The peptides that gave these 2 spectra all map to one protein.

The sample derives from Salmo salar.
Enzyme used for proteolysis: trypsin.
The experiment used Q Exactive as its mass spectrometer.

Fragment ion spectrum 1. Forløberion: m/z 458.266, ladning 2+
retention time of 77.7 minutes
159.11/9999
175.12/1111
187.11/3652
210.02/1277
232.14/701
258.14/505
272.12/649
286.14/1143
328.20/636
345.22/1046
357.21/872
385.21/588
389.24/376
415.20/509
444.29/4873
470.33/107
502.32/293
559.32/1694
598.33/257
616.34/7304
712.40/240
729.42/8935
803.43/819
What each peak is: y1 +R (175.12), y2 +G (232.14), y3 +L (345.22), y4 +V (444.29), y5 +D (559.32), y6 +G (616.34), y7 +L (729.42), b2 +SV (187.11), b4 +LG (357.21), y3-NH3 (328.20), y6-H2O (598.33), y7-NH3 (712.40), a2 (159.11), internal GDV (272.12), internal LGD (286.14), internal VLGD (385.21)
Peptide: SVLGDVLGR [99%]

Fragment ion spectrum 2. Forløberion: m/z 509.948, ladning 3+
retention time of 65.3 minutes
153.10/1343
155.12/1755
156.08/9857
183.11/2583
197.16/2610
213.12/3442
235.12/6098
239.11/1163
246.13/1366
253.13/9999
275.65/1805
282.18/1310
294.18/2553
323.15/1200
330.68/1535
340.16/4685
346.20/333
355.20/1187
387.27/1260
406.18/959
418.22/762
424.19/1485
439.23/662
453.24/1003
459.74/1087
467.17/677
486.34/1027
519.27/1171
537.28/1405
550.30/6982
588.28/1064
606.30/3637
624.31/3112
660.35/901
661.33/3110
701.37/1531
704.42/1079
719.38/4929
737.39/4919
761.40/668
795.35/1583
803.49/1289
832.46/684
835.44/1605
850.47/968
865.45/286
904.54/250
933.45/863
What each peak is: y1 +H (156.08), y2 +P (253.13), y3 +S (340.16), y4 +I (453.24), y5 +P (550.30), y5++ (275.65), b3 +GQH (323.15), b4 +T (424.19), b5 +L (537.28), b6 +S (624.31), b7 +L (737.39), b8 +I (850.47), y2-H2O (235.12), y6-H2O (660.35), y6-NH3 (661.33), y6-H2O++ (330.68), b4-H2O (406.18), b5-H2O (519.27), b6-H2O (606.30), b7-H2O (719.38), b8-H2O (832.46), internal HT (239.11), internal HTLS (439.23)
Peptide: GQHTLSLIQPISPH [99%]

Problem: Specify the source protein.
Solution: Alpha-2-macroglobulin isoform X1 (LOC106612536, A0ABM3FAW8).

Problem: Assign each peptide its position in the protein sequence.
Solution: GQHTLSLIQPISPH (454-467), SVLGDVLGR (967-975).

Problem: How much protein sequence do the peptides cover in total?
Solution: 23 of 1464 residues, which is 2%.